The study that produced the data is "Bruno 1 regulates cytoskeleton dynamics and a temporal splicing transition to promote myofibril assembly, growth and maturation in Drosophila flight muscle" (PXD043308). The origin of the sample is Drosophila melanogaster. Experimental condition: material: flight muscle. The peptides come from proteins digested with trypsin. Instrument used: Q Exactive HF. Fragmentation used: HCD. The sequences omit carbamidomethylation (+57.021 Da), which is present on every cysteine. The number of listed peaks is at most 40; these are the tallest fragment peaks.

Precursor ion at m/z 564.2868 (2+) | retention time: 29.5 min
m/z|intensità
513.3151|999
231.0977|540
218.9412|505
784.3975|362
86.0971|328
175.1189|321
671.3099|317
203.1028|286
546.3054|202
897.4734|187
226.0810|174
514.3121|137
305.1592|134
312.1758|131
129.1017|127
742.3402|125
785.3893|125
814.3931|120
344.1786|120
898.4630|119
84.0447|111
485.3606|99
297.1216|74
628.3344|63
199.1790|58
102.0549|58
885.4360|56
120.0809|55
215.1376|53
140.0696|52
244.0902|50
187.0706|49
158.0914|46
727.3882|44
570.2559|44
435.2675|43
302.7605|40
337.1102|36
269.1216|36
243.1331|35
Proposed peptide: TEILTEEHR (very strong, 99%)
Modifications: none
Molecular formula: C47H78N14O18
Precursor error: -2.5 ppm
Cleavages seen: 6 of 8
Fragment ions: immonium E-18 84.0447, immonium L/I 86.0971, immonium E 102.0549, y1-17 158.0914, y1 175.1189, a2 203.1028, internal LT 215.1376, b2 231.0977, internal EI 243.1331, y2 312.1758, b3 344.1786, y4 570.2559, y5 671.3099, y6 784.3975, y7 897.4734